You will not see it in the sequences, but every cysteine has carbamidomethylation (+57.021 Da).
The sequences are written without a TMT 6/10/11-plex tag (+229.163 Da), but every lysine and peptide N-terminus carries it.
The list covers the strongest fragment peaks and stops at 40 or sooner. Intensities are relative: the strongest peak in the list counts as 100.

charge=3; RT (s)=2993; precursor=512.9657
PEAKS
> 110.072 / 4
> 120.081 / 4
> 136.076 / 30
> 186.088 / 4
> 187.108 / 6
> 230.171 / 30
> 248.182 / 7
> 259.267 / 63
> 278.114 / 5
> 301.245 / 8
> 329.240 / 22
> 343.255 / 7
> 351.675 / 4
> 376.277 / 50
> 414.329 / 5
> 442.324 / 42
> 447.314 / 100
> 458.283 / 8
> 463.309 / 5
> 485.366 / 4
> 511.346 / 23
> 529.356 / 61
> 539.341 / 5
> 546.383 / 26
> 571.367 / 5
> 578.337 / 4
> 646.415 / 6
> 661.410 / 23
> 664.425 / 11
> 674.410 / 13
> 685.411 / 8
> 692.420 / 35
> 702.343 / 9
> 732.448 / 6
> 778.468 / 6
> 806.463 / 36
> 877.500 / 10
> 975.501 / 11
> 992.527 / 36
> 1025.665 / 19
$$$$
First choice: DLINAGANYK
Certainty: fairly high
Not ruled out: none
Elemental formula: C63[13C]8H115N15[15N]2O20
Calculated mass: 1535.8713 Da
Cleavages seen: 5 of 9
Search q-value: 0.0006
From protein: Putative cysteine protease YraA (yraA, O06006)
Position in protein: 129-138
Taxon: Bacillus subtilis
Neutral mass: 1535.875 Da
Peak annotations: 136.076 = immonium Y | 230.171 = intact tag | 376.277 = y1 | 458.283 = b2 | 539.341 = y2 | 571.367 = b3 | 685.411 = b4

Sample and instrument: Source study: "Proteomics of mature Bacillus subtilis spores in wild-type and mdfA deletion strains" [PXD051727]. The origin of the sample is Bacillus subtilis PY79. Sample conditions: strain: PY79; material: mature spores; extract: high pH reversed-phase peptide fraction; fraction: 4. For digestion, trypsin was used. For these measurements the instrument was Orbitrap Fusion.